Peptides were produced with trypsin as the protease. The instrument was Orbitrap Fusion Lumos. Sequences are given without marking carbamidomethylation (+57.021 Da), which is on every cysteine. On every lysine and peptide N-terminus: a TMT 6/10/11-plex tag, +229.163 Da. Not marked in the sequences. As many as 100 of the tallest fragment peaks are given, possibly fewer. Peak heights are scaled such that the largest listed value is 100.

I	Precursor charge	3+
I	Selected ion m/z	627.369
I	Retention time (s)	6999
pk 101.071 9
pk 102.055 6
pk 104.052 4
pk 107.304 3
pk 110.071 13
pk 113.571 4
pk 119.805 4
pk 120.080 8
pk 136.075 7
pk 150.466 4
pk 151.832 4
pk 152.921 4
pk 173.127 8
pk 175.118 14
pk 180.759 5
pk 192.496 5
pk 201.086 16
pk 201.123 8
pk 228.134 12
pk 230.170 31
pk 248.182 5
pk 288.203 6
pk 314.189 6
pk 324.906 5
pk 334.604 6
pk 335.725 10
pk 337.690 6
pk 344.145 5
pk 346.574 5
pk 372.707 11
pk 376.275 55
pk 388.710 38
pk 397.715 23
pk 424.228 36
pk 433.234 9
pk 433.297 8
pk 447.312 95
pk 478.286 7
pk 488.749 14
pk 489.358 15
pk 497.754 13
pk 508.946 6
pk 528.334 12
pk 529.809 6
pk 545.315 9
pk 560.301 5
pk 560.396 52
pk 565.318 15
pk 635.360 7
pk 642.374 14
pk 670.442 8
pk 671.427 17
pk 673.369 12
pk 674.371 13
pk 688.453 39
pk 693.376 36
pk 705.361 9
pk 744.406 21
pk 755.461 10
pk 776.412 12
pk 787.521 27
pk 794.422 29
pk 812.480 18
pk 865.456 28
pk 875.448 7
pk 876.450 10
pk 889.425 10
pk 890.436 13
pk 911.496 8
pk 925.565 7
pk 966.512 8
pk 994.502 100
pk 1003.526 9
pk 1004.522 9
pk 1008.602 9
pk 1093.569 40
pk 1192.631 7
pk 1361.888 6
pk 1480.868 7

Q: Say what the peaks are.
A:
376.275	y1
447.312	y2
560.396	y3
688.453	y4
787.521	y5
478.286	b2
565.318	b3
693.376	b4
794.422	b5
865.456	b6
994.502	b7
1093.569	b8
1192.631	b9
670.442	y4-18
671.427	y4-17
776.412	b5-18
966.512	a7
201.086	AE internal
228.134	VQ internal
101.071	imm. Q
102.055	imm. E
120.080	imm. F
230.170	whole tag

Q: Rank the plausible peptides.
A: TFSQTAEVVQLAK
Conf.: 0.99

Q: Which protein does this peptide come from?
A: Coiled-coil domain containing 51 (CCDC51, A0ABI8ALV5), residues 350 to 362.